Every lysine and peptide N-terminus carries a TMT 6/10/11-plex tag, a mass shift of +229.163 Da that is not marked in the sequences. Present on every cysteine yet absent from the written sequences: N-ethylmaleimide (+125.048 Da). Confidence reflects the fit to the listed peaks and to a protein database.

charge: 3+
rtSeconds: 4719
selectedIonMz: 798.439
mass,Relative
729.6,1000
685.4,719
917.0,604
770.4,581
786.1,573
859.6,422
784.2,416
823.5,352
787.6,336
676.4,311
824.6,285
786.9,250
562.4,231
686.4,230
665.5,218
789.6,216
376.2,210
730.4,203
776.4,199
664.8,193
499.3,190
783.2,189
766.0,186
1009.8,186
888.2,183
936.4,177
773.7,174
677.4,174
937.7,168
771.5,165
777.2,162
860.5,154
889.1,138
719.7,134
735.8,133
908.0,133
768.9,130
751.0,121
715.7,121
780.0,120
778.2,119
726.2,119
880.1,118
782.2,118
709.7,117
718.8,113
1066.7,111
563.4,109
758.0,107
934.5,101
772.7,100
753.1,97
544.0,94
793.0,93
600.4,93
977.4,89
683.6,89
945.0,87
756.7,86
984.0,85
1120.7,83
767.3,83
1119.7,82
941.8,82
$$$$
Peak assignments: y1 at 376.2 | y2 at 562.4 | y3 at 676.4 | y4 at 823.5 | y5 at 936.4 | b8^2 at 544.0 | b9^2 at 600.4 | b10^2 at 664.8 | b11^2 at 729.6 | b12^2 at 786.1 | b13^2 at 859.6 | b14^2 at 917.0 | b15^2 at 1009.8 | y2 iso1 at 563.4 | y3 iso1 at 677.4
Plausible peptides:
  REVSPSSNLEEIFNWK, probability 99%
PTMs: only the fixed ones | Chemical formula: C102[13C]8H171N25[15N]2O32 | Intensity explained: 36% | Bond coverage: 8 of 15 | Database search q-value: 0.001 | Protein match: Protein ABHD15 (Abhd15, Q5F2F2) | Species: Mus musculus

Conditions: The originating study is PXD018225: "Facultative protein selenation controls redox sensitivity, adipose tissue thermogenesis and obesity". Taxonomy: Mus musculus. The study developed a mass spectrometric method to detect selenium incorporated into proteins in place of sulfur, focusing on thermogenic adipose tissue in mice. It examined facultative selenocysteine incorporation at cysteine sites such as UCP1 C253 and the effect of dietary selenium supplementation. The proteins had been digested by trypsin. Note that the data were acquired on LTQ Orbitrap Velos with CID fragmentation. Fragment tolerance: 0.5 m/z.